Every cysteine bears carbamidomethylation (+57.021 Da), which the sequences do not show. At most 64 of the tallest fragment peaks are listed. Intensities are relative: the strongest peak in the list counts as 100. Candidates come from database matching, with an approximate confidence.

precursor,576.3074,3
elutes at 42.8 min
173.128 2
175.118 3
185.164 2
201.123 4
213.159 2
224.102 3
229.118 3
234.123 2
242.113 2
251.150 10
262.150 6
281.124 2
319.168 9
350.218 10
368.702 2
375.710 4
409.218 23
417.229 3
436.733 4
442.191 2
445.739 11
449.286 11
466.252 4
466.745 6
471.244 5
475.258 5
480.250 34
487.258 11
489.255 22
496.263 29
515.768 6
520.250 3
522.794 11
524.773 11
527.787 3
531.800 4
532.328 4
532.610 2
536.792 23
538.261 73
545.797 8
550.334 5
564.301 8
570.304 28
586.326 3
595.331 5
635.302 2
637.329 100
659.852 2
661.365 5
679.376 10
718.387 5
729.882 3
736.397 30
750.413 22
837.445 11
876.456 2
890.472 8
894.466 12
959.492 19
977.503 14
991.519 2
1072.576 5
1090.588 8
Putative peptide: LHVVTEGPGSLVEFSR [0.99]
Formula: C77H123N21O24; Theoretical neutral mass: 1725.9050 Da; Error: -2.7 ppm; Explained intensity: 92%; Bond coverage: 14 of 15; Precursor neutral mass: 1725.900 Da; Residues the ladder does not order: L1-H2
What each peak is: y1 (175.12); y2 (262.15); y3 (409.22); y4 (538.26); y5 (637.33); y5^2+ (319.17); y6 (750.41); y6^2+ (375.71); y7 (837.45); y8 (894.47); y9 (991.52); y9^2+ (496.26); y10^2+ (524.77); b2 (251.15); b3 (350.22); b4 (449.29); b5 (550.33); b6 (679.38); b7 (736.40); b7^2+ (368.70); b8^2+ (417.23); b9 (890.47); b9^2+ (445.74); b10 (977.50); b10^2+ (489.26); b11 (1090.59); b11^2+ (545.80); b12^2+ (595.33); b13^2+ (659.85); y4-H2O (520.25); y8-H2O (876.46); y9-H2O^2+ (487.26); y10-H2O^2+ (515.77); y14-H2O^2+ (729.88); b5-H2O (532.33); b6-H2O (661.37); b7-H2O (718.39); b9-H2O^2+ (436.73); b10-H2O (959.49); b10-H2O^2+ (480.25); b11-H2O (1072.58); b11-H2O^2+ (536.79); b12-H2O^2+ (586.33); p-H2O^3+ (570.30); VT-CO internal (173.13); LV-CO internal (185.16); VT internal (201.12); LV internal (213.16); PGS-H2O internal (224.10); VE internal (229.12); PGS internal (242.11)

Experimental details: Sample conditions: run type: standard. Spectra were acquired by HCD fragmentation. The sample consists of synthetic peptides.